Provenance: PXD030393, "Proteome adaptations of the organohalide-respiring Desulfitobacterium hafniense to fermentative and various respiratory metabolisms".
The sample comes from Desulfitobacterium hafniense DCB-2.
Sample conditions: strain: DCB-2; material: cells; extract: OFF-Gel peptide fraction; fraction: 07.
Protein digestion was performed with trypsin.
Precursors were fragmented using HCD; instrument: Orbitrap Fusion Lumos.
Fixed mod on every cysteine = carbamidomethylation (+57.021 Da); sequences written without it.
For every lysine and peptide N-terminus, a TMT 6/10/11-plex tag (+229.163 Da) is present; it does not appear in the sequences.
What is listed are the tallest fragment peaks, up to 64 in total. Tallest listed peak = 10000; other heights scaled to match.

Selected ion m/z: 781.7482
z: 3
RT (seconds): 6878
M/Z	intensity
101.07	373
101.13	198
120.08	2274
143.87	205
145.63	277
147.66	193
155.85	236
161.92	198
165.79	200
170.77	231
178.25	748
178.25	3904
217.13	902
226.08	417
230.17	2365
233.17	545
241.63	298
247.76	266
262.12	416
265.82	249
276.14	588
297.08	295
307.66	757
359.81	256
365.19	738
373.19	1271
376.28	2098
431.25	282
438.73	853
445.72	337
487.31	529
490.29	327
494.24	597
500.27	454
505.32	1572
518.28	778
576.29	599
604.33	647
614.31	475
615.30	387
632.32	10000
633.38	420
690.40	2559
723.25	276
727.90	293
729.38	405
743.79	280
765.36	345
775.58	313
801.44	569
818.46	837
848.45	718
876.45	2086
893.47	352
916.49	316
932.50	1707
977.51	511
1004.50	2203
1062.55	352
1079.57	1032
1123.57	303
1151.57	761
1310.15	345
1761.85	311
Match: NSSNPFQFLFNQGQEK, probability 99%
Modified residues: only the fixed ones; Formula: C100[13C]8H161N25[15N]2O31; Theoretical neutral mass: 2342.2061 Da; Mass error: +7.1 ppm; Explained intensity: 70%; Bond coverage: 14 of 15; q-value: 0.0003; Neutral mass: 2342.223 Da; Termini: one end was not made by the enzyme; Residues whose order the peaks leave open: N1-S2
Assigned peaks: 101.07 = immonium Q | 120.08 = immonium F | 230.17 = whole tag | 262.12 = int FN | 276.14 = int FQ | 373.19 = int PFQ | 376.28 = y1 | 431.25 = b2 | 487.31 = y2-H2O | 490.29 = a3 | 500.27 = b3-H2O | 505.32 = y2 | 518.28 = b3 | 604.33 = a4 | 614.31 = b4-H2O | 615.30 = b4-NH3 | 632.32 = b4 | 633.38 = y3 | 690.40 = y4 | 729.38 = b5 | 801.44 = y5-NH3 | 818.46 = y5 | 848.45 = a6 | 876.45 = b6 | 932.50 = y6 | 1004.50 = b7 | 1062.55 = y7-NH3 | 1079.57 = y7 | 1123.57 = a8 | 1151.57 = b8